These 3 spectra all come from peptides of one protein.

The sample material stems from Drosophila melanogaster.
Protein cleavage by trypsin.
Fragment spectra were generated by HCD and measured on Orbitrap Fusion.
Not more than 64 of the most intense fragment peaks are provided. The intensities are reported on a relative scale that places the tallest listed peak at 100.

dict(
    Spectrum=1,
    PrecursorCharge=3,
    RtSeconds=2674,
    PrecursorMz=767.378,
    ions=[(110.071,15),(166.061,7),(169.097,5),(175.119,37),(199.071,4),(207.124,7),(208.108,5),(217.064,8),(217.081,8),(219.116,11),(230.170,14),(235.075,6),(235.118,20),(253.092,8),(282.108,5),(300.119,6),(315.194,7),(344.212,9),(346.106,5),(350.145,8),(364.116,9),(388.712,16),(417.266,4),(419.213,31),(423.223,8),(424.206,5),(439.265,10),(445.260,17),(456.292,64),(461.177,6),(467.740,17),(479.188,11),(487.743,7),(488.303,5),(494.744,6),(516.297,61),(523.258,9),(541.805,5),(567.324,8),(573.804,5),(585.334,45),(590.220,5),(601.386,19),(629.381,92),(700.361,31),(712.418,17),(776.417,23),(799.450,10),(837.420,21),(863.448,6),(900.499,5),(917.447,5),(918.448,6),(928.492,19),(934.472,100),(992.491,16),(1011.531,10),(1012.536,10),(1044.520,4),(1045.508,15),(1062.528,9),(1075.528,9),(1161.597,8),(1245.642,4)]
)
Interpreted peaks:
175.12 → y1
456.29 → y4
585.33 → y5
700.36 → y6
837.42 → y7
419.21 → y7 2+
934.47 → y8
467.74 → y8 2+
1062.53 → y9
1161.60 → y10
344.21 → b1
445.26 → b2
516.30 → b3
629.38 → b4
776.42 → b5
863.45 → b6
992.49 → b7
439.27 → y4-NH3
567.32 → y5-H2O
917.45 → y8-NH3
1044.52 → y9-H2O
1045.51 → y9-NH3
523.26 → y9-NH3 2+
712.42 → b5-CH4SO
799.45 → b6-CH4SO
928.49 → b7-CH4SO
1075.53 → b8-CH4SO
417.27 → a2
488.30 → a3
601.39 → a4
169.10 → int PA
199.07 → int SE-H2O
207.12 → int PH-CO
217.06 → int M[+15.9949]S-H2O
217.08 → int SE
235.08 → int M[+15.9949]S
235.12 → int PH
253.09 → int HD
346.11 → int M[+15.9949]SE-H2O
350.15 → int PHD
364.12 → int M[+15.9949]SE
479.19 → int PHDE
110.07 → imm H
230.17 → whole tag
Peptide call: [+229.1629]-NTAIM[+15.9949]SEM[+15.9949]VQPHDEPAIR, confident

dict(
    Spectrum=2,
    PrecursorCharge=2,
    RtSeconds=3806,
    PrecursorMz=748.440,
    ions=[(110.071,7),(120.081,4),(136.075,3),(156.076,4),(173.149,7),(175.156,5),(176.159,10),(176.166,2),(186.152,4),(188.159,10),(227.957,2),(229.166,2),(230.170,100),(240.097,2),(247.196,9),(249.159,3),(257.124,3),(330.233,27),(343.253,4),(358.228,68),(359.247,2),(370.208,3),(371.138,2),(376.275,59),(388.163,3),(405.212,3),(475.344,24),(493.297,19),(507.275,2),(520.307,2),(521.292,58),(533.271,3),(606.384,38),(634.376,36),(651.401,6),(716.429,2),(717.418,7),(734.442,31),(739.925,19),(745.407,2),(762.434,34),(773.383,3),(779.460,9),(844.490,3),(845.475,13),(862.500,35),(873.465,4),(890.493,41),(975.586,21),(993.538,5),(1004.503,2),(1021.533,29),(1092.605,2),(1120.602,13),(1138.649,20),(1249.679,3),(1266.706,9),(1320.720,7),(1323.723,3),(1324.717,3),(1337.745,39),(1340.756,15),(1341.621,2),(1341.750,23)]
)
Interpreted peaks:
376.28 → y1
475.34 → y2
606.38 → y3
734.44 → y4
862.50 → y5
975.59 → y6
1138.65 → y7
358.23 → b1
521.29 → b2
634.38 → b3
762.43 → b4
890.49 → b5
1021.53 → b6
1120.60 → b7
359.25 → y1-NH3
716.43 → y4-H2O
717.42 → y4-NH3
845.48 → y5-NH3
745.41 → b4-NH3
873.47 → b5-NH3
1004.50 → b6-NH3
330.23 → a1
493.30 → a2
993.54 → a6
1092.61 → a7
739.93 → prec-NH3 2+
257.12 → int QQ
370.21 → int LQQ
388.16 → int QQM
405.21 → int YLQ
533.27 → int YLQQ
136.08 → imm Y
230.17 → whole tag
Peptide call: [+229.1629]-QYLQQMVK[+229.1629], confident

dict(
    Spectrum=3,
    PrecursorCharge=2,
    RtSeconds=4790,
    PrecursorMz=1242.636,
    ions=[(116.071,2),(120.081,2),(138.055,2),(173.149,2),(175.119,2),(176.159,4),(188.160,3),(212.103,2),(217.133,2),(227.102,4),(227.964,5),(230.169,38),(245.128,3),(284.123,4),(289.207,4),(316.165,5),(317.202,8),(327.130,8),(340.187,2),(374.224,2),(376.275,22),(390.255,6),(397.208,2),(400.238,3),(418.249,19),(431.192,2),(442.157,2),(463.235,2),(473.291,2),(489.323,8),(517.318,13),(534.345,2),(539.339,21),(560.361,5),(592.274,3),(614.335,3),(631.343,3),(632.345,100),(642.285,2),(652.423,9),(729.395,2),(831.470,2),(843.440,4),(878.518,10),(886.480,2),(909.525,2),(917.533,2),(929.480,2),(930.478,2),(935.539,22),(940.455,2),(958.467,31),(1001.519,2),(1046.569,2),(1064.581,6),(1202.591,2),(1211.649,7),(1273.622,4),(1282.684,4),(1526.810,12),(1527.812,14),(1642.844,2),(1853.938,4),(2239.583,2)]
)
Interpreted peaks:
376.28 → y1
539.34 → y2
652.42 → y3
878.52 → y5
935.54 → y6
1064.58 → y7
1211.65 → y8
1282.68 → y9
1526.81 → y11
317.20 → b1
418.25 → b2
517.32 → b3
632.35 → b4
729.40 → b5
843.44 → b6
958.47 → b7
1202.59 → b9
1273.62 → b10
917.53 → y6-H2O
1046.57 → y7-H2O
400.24 → b2-H2O
614.34 → b4-H2O
940.46 → b7-H2O
289.21 → a1
390.26 → a2
489.32 → a3
930.48 → a7
212.10 → int PN
217.13 → int PF-CO
227.10 → int PE
245.13 → int PF
284.12 → int EGP
316.17 → int PFA
327.13 → int DPN
340.19 → int PEI
397.21 → int GPEI
431.19 → int DPFA
442.16 → int DPND
463.24 → int PFAF
592.27 → int PFAFE
642.29 → int PNDPFA
120.08 → imm F
230.17 → whole tag
1527.81 → y11 iso1
Peptide call: [+229.1629]-STVDPNDPFAFEGPEIYK[+229.1629], confident

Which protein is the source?
Nucleosome assembly protein NAP-1 (Nap1, Q24150).

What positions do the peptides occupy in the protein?
QYLQQMVK (40-47), NTAIMSEMVQPHDEPAIR (156-173), STVDPNDPFAFEGPEIYK (213-230).

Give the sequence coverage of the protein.
12% of the sequence (44 out of 370 residues).